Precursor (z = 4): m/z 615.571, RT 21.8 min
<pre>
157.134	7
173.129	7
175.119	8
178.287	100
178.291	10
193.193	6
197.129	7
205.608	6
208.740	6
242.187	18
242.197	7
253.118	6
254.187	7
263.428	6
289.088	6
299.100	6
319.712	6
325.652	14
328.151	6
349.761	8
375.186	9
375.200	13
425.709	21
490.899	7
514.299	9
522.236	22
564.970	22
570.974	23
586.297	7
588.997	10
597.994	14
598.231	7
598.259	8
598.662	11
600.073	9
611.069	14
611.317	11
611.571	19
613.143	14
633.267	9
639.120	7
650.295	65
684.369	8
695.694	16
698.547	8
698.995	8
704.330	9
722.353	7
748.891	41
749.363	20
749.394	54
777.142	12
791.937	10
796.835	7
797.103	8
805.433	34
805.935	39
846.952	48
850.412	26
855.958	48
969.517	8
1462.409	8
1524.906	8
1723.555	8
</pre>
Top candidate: AVIKGETATRPQDEITVQM[Oxidation]AER (90%)
PTMs: oxidation on M19; Neutral mass: 2458.255 Da
Identified fragments:
m/z 175.119: y1
m/z 242.187: IK internal
m/z 325.652: y5++
m/z 375.186: y6++
m/z 375.200: y3
m/z 425.709: y7++
m/z 514.299: b10++
m/z 522.236: y4
m/z 570.974: b16+++
m/z 586.297: y5-CH4SO
m/z 611.069: precursor-H2O++++
m/z 611.317: precursor-NH3++++
m/z 611.571: precursor-NH3++++ iso1
m/z 633.267: y5-NH3
m/z 650.295: y5
m/z 684.369: b13++
m/z 695.694: b19+++
m/z 748.891: b14++
m/z 749.363: y6
m/z 749.394: b14++ iso1
m/z 805.433: b15++
m/z 805.935: b15++ iso1
m/z 846.952: b16-H2O++
m/z 850.412: y7
m/z 855.958: b16++
m/z 969.517: b18++

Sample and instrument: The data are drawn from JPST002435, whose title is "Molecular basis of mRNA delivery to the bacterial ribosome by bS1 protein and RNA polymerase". The sample material stems from Escherichia coli. Sample conditions: fraction: peptide SEC fraction 7. Digestion protease: trypsin. Recorded with HCD fragmentation (instrument: Orbitrap Fusion Lumos).